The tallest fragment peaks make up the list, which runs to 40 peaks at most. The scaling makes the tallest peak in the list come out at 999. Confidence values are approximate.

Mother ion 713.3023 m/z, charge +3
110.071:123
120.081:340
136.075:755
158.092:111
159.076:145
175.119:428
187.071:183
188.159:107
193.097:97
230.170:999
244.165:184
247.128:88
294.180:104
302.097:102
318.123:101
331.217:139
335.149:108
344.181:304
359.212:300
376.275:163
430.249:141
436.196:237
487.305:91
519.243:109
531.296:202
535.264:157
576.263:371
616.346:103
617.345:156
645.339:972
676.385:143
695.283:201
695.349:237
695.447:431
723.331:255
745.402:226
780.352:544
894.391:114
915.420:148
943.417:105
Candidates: {"(tmt)-EC(cam)GFGYGEDAQC(cam)VTC(cam)R": "99%"}
Formula: C84[13C]4H133N24[15N]O31S3; Calculated monoisotopic mass: 2136.8866 Da; Precursor error: -0.7 ppm; Bonds covered: 11 of 15; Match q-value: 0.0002; Protein: Tumor necrosis factor receptor superfamily member 19 (TNFRSF19, Q9NS68); Location: 61-76; Organism: Homo sapiens
Peak assignments:
tag ion 230.17
immonium Y 136.08
b5 780.35
y1 175.12
b3 576.26
immonium F 120.08
b1 359.21
b4 723.33
y3 436.20
GE internal 187.07
y4 535.26
a6 915.42
GE-CO internal 159.08
a1 331.22
y7 894.39
y1-NH3 158.09
b2 519.24
y2 335.15
b6 943.42
GED internal 302.10
y2-NH3 318.12

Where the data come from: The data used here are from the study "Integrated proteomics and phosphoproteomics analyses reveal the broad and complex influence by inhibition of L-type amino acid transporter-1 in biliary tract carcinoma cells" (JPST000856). The sample material stems from Homo sapiens. Proteins were cut into peptides with trypsin. What were the spectra measured on? Q Exactive.